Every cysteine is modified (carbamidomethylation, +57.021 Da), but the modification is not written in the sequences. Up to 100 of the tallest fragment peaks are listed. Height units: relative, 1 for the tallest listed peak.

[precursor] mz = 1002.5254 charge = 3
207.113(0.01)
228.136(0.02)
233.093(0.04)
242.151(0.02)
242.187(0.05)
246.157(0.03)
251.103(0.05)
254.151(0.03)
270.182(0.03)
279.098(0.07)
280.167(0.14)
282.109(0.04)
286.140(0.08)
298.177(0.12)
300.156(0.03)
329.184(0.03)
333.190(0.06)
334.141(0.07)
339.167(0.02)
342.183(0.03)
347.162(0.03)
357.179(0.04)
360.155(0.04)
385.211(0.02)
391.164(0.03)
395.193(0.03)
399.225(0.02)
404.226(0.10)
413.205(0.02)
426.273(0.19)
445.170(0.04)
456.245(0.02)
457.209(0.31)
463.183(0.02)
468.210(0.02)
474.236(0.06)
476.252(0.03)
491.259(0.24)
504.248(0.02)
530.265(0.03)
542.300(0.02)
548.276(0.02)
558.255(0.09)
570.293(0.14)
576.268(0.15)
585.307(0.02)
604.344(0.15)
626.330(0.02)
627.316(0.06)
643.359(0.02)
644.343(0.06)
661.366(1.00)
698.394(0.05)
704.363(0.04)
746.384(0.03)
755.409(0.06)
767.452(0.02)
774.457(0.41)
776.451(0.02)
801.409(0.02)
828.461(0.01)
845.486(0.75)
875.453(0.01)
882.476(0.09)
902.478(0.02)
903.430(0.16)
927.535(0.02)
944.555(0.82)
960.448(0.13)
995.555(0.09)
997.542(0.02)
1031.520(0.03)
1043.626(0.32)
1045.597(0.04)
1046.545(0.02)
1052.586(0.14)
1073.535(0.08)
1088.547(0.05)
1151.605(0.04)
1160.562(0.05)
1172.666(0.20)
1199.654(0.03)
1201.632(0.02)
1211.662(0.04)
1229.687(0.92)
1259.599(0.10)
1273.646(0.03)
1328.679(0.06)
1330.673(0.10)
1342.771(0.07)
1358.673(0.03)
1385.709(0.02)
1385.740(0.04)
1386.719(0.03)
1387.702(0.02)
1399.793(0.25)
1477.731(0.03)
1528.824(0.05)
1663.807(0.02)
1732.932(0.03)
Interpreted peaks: 246.157 [y2 +AR], 333.190 [y3 +S], 404.226 [y4 +A], 491.259 [y5 +S], 604.344 [y6 +L], 661.366 [y7 +G], 774.457 [y8 +L], 845.486 [y9 +A], 944.555 [y10 +V], 1043.626 [y11 +V], 1172.666 [y12 +E], 1229.687 [y13 +G], 1342.771 [y14 +I], 1399.793 [y15 +G], 1528.824 [y16 +E], 1732.932 [y18 +GF], 1151.605 [y23(2+)], 279.098 [b2 +YD], 463.183 [b4 +PS], 576.268 [b5 +L], 704.363 [b6 +K], 801.409 [b7 +P], 1160.562 [b10 +PFD], 1273.646 [b11 +I], 1330.673 [b12 +G], 1477.731 [b13 +F], 1663.807 [b15 +EG], 1031.520 [b19(2+)], 1201.632 [b23(2+)], 474.236 [y5-17], 643.359 [y7-18], 644.343 [y7-17], 828.461 [y9-17], 927.535 [y10-17], 445.170 [b4-18], 558.255 [b5-18], 1328.679 [b26-17(2+)], 251.103 [a2], 548.276 [a5], 228.136 [int GIG], 242.151 [int ALG], 242.187 [int LK], 270.182 [int VVA], 280.167 [int PSL-18], 286.140 [int DIG], 298.177 [int PSL], 300.156 [int EGI], 329.184 [int GLSA], 334.141 [int GFE], 342.183 [int PPF], 357.179 [int EGIG], 360.155 [int PFD], 385.211 [int GEVV], 391.164 [int GFEG], 399.225 [int IGEV], 413.205 [int DPSL], 426.273 [int PSLK], 457.209 [int PPFD], 530.265 [int PFDIG], 570.293 [int PPFDI], 627.316 [int PPFDIG]
Rank 1: YDPSLKPPFDIGFEGIGEVVALGLSASAR
Est. probability: 0.99
Modified residues: none
Formula: C138H213N33O42
Calculated monoisotopic mass: 3004.5546 Da
Mass error: -0.1 ppm
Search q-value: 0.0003
Taxon: Mus musculus
Residues the ladder does not order: Y1-D2, P3-S4, P8-D10, A28-R29

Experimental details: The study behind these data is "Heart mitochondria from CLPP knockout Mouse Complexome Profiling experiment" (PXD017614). This sample is of Mus musculus origin. Sample conditions: material: heart mitochondria; extract: digitonin, BN-PAGE gel slices. For digestion, trypsin was used. Instrument for these spectra: Q Exactive. Where isotope peaks gave a fragment's charge, it was converted to its singly charged m/z.